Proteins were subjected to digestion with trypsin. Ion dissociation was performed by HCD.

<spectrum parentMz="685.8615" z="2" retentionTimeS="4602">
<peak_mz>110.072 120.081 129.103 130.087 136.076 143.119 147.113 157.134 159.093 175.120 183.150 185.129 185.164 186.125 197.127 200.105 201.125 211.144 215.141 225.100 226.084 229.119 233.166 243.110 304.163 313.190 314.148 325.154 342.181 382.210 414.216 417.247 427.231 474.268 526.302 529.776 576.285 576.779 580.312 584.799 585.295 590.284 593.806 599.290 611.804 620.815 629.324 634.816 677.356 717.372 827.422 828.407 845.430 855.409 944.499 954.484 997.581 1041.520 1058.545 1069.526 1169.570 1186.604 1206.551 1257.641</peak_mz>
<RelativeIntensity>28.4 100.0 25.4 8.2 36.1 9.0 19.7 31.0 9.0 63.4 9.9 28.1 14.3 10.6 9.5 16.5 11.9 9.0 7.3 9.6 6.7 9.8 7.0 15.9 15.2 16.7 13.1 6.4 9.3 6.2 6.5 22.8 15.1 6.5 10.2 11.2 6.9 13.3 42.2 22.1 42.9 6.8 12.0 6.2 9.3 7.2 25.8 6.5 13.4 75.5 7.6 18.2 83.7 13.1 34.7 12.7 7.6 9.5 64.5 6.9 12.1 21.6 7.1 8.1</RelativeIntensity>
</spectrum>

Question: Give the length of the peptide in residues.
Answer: It contains 11 residues.

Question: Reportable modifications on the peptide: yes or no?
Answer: Nope.

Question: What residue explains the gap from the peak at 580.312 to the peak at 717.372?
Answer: A residue mass of 137.059, that of histidine (H), matches the observed gap of 137.060.

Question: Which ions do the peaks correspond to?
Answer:
175.120 y1 +R
304.163 y2 +E
417.247 y3 +L
580.312 y4 +Y
717.372 y5 +H
845.430 y6 +Q
944.499 y7 +V
1058.545 y8 +N
529.776 y8^2+
1186.604 y9 +Q
593.806 y9^2+
1257.641 y10 +A
629.324 y10^2+
185.129 b2 +LA
313.190 b3 +Q
427.231 b4 +N
526.302 b5 +V
954.484 b8 +QHY
827.422 y6-H2O
828.407 y6-NH3
414.216 y6-H2O^2+
1041.520 y8-NH3
1169.570 y9-NH3
584.799 y9-H2O^2+
585.295 y9-NH3^2+
620.815 y10-NH3^2+
157.134 a2
677.356 prec-NH3^2+
200.105 int(AQ)
243.110 int(QN)
314.148 int(AQN)
342.181 int(QNV)
110.072 imm(H)
136.076 imm(Y)

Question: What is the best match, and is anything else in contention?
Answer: LAQNVQHYLER (very high)

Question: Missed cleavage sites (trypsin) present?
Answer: Count: 0.

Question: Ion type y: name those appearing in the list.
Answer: y1, y2, y3, y4, y5, y6, y7, y8, y9 and y10.

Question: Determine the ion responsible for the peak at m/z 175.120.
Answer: m/z 175.120 is y1: the last residue (R), charge 1+.

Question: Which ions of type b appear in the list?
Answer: b2, b3, b4, b5 and b8.